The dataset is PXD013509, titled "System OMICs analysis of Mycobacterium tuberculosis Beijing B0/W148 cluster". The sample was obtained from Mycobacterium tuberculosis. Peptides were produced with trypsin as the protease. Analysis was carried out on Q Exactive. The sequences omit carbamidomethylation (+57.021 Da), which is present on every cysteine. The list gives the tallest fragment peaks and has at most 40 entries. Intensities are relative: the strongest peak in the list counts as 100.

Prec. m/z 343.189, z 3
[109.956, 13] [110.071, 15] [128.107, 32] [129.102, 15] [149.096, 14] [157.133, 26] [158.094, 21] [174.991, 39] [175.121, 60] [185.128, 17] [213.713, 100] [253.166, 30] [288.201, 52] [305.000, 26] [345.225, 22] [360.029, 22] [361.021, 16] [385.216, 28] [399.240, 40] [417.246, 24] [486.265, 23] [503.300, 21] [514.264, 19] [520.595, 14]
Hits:
1. LRDEPELR (confidence 0.99)
Mods: none
Calculated mass: 1026.5458 Da
Bonds covered: 5 of 7
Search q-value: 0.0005
Protein match: NADH-quinone oxidoreductase subunit C (nuoC, P9WJH3)
Stretches of unproven order: L1-D3
Explained peaks: 158.094 (y1-NH3+) | 175.121 (y1+) | 253.166 (b2-NH3+) | 288.201 (y2+) | 385.216 (b3+) | 399.240 (y3-H2O+) | 417.246 (y3+) | 486.265 (a4+) | 514.264 (b4+)